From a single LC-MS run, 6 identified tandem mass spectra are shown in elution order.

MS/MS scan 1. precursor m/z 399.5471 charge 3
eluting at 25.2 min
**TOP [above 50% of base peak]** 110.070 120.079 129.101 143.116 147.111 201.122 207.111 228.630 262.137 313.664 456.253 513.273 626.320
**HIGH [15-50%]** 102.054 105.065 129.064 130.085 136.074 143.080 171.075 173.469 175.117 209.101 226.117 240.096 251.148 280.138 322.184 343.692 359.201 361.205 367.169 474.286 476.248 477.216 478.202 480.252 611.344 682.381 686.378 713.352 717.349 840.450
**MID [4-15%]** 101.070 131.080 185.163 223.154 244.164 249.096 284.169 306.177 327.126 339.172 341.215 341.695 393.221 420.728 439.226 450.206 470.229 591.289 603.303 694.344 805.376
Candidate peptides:
1. VEQSAAHIVDK	0.99
Intensity explained: 34%
Protein: Upstream stimulatory factor 1 (H4Q32_002967, A0ABQ8MPD3)
Position in protein: 166-176
Assignments: immonium Q at 101.07 | immonium E at 102.05 | immonium H at 110.07 | y1-H2O+ at 129.10 | y1-NH3+ at 130.09 | y1+ at 147.11 | a2+ at 201.12 | y2+ at 262.14 | AAH internal at 280.14 | y5++ at 306.18 | AHI internal at 322.18 | y6++ at 341.70 | y3+ at 361.21 | SAAH internal at 367.17 | AAHI internal at 393.22 | y8++ at 420.73 | y4+ at 474.29 | y9-NH3++ at 476.25 | y5+ at 611.34 | y6+ at 682.38 | y8+ at 840.45

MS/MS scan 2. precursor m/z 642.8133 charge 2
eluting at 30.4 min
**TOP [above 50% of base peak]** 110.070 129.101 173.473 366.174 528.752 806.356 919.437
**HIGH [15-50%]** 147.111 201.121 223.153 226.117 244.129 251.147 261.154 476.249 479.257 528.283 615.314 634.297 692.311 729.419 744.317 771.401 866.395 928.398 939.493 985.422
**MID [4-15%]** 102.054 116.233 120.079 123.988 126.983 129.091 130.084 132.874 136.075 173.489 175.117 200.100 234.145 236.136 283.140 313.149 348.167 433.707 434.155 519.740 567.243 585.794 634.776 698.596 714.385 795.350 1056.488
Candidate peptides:
1. DIHLNSDAASNK	0.99
Intensity explained: 54%
Assignments: immonium H at 110.07 | y1-H2O+ at 129.10 | y1-NH3+ at 130.08 | y1+ at 147.11 | a2+ at 201.12 | IH-CO internal at 223.15 | y2-NH3+ at 244.13 | IH internal at 251.15 | y2+ at 261.15 | b3-H2O+ at 348.17 | b3+ at 366.17 | b8++ at 433.71 | b4+ at 479.26 | y10-H2O++ at 519.74 | y10++ at 528.75 | prec-NH3++ at 634.30 | y7+ at 692.31 | b7+ at 795.35 | y8+ at 806.36 | b8+ at 866.40 | y9+ at 919.44 | y10+ at 1056.49

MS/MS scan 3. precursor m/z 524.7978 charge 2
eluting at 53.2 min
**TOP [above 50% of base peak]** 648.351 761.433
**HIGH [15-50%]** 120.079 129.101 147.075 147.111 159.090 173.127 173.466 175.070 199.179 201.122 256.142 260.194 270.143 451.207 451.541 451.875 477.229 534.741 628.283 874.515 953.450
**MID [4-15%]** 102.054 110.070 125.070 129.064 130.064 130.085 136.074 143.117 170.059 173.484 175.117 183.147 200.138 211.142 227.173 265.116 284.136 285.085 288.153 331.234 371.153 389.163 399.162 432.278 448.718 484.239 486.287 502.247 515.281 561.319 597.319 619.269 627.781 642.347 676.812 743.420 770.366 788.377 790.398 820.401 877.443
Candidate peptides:
1. SSILSETALK	0.99
Intensity explained: 44%
Assignments: immonium E at 102.05 | y1-H2O+ at 129.10 | y1-NH3+ at 130.09 | a2+ at 147.08 | y1+ at 147.11 | b2+ at 175.07 | y2+ at 260.19 | b3-H2O+ at 270.14 | b3+ at 288.15 | y3+ at 331.23 | SETA internal at 389.16 | y4+ at 432.28 | y5+ at 561.32 | y6+ at 648.35 | y7-H2O+ at 743.42 | y7+ at 761.43 | y8+ at 874.52

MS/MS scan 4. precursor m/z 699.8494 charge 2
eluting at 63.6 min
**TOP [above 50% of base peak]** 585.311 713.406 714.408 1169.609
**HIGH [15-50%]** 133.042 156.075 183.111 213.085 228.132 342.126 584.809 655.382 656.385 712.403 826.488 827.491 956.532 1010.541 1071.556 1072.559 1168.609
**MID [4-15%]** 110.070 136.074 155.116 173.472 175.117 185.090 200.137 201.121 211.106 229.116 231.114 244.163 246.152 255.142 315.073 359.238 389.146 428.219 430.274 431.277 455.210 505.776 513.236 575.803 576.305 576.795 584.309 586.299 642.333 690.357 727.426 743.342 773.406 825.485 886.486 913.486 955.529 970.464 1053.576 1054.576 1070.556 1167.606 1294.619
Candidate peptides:
1. VEC(cam)PDVDINLPK	0.90
Intensity explained: 9%
Assignments: immonium C(cam) at 133.04 | a2+ at 201.12 | b2-H2O+ at 211.11 | b2+ at 229.12 | y2+ at 244.16 | b3+ at 389.15 | y9++ at 505.78 | y8+ at 913.49 | y9+ at 1010.54

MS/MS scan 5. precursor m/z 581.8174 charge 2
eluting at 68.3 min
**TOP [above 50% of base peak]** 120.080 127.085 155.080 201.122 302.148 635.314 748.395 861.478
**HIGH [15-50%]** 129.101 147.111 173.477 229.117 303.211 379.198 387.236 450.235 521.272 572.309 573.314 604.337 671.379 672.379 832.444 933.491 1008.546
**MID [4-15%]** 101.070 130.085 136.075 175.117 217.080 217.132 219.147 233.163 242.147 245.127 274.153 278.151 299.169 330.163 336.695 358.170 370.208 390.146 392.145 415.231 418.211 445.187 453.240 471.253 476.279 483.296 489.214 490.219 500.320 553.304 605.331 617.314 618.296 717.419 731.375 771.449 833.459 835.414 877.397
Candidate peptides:
1. GPFLLNAATMK	0.99
Intensity explained: 60%
Assignments: immonium F at 120.08 | a2+ at 127.09 | y1-H2O+ at 129.10 | y1-NH3+ at 130.09 | y1+ at 147.11 | b2+ at 155.08 | PF-CO internal at 217.13 | PF internal at 245.13 | a3+ at 274.15 | y2+ at 278.15 | LNA internal at 299.17 | b3+ at 302.15 | NAAT internal at 358.17 | LNAA internal at 370.21 | y3+ at 379.20 | a4+ at 387.24 | b4+ at 415.23 | y4+ at 450.24 | y5+ at 521.27 | y10++ at 553.30 | y6+ at 635.31 | y7-NH3+ at 731.38 | y7+ at 748.40 | y8+ at 861.48 | y9+ at 1008.55
Likely interfering peptide: DLTDLQSTLR, charge 2, m/z 581.31; its peaks: y1+ at 175.12 | b2+ at 229.12 | b3+ at 330.16 | b4+ at 445.19 | y4+ at 476.28 | y5+ at 604.34 | y6+ at 717.42 | y7+ at 832.44 | y8+ at 933.49

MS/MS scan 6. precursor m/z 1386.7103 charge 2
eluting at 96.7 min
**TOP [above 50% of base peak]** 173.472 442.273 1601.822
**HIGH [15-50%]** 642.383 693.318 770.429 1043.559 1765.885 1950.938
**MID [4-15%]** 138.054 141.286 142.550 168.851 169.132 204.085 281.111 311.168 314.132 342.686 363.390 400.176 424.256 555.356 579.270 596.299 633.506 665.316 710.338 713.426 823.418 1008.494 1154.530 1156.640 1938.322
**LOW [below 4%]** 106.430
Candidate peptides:
1. IDGNPVNLGQYPNSFIC(cam)LQSLPIGR	0.90
Intensity explained: 55%
Protein: Mimecan (ROHU_013002, A0A498N7R3)
Position in protein: 205-229
Assignments: NPV internal at 311.17 | b4+ at 400.18 | y4+ at 442.27 | y5+ at 555.36 | b6-NH3+ at 579.27 | b6+ at 596.30 | y6+ at 642.38 | b7-NH3+ at 693.32 | b7+ at 710.34 | y7+ at 770.43 | b8+ at 823.42 | b10+ at 1008.49 | y9+ at 1043.56 | b11-NH3+ at 1154.53 | y10+ at 1156.64 | y14+ at 1601.82

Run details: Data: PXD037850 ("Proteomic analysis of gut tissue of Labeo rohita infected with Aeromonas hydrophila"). This one is from Labeo rohita. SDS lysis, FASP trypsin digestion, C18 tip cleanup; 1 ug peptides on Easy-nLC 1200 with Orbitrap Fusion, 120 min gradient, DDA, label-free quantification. Sample conditions: material: intestine tissue; treatment: vehicle (PBS injection); time: 48 hours post infection. Protein cleavage by trypsin. Instrument: Orbitrap Fusion, HCD.